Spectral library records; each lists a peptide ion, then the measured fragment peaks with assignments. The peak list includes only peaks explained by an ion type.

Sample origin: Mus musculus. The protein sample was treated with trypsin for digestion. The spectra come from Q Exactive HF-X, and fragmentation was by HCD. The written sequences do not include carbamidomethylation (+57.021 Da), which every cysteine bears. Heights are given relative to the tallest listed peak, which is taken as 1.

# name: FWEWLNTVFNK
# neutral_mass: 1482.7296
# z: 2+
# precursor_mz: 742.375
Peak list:
120.081|1.00 = imm F
129.103|0.39 = y1-H2O
147.113|0.12 = y1
159.092|0.30 = imm W
173.129|0.07 = internal TV-CO
201.124|0.12 = internal TV
216.099|0.06 = internal NT
261.156|0.17 = y2
306.161|0.84 = a2
316.128|0.27 = internal WE
329.183|0.06 = internal LNT
334.155|0.89 = b2
408.224|0.37 = y3
435.207|0.06 = a3
463.196|0.40 = b3
507.288|0.07 = y4
608.346|0.10 = y5
649.281|0.08 = b4
705.364|0.11 = y6-NH3
722.382|0.36 = y6
817.453|0.06 = y7-H2O
835.469|0.38 = y7
1021.551|0.51 = y8
1133.573|0.08 = y9-NH3
1150.592|0.62 = y9
1336.685|0.08 = y10
$$$$
How sure: confident